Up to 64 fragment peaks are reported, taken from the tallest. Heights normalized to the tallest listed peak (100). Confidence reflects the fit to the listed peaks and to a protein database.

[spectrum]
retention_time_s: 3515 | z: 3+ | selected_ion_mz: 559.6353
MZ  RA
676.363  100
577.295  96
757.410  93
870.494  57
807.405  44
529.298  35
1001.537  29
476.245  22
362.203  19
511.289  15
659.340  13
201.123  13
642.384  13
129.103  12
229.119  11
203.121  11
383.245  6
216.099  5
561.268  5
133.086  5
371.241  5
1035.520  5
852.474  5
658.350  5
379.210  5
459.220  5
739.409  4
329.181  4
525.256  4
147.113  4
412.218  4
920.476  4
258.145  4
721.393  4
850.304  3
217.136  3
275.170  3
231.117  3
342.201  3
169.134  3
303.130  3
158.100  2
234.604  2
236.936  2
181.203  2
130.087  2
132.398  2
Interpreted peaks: 129.103 y1-H2O; 130.087 y1-NH3; 147.113 y1; 201.123 int. TV; 203.121 int. MV-CO; 216.099 int. TN; 229.119 int. LD; 231.117 int. MV; 258.145 y2-NH3; 275.170 y2; 303.130 int. TNS; 329.181 b3; 342.201 int. LDL; 362.203 y3; 379.210 b7++; 412.218 b4-H2O; 459.220 y4-NH3; 476.245 y4; 511.289 b5-H2O; 529.298 b5; 577.295 y5; 642.384 b6; 658.350 b12++; 659.340 y6-NH3; 676.363 y6; 757.410 b7; 807.405 y7; 852.474 b8-H2O; 870.494 b8; 920.476 y8; 1001.537 b9; 1035.520 y9
Leading candidate: KAETVLDLMVTNSQK (firm, 99%)
Calculated mass: 1675.8815 Da; Precursor error: +1.5 ppm; Intensity explained: 92%; Species: Homo sapiens; Observed mass: 1675.884 Da

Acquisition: The sample is from Homo sapiens. The enzyme used for digestion was trypsin. Fragmentation by HCD.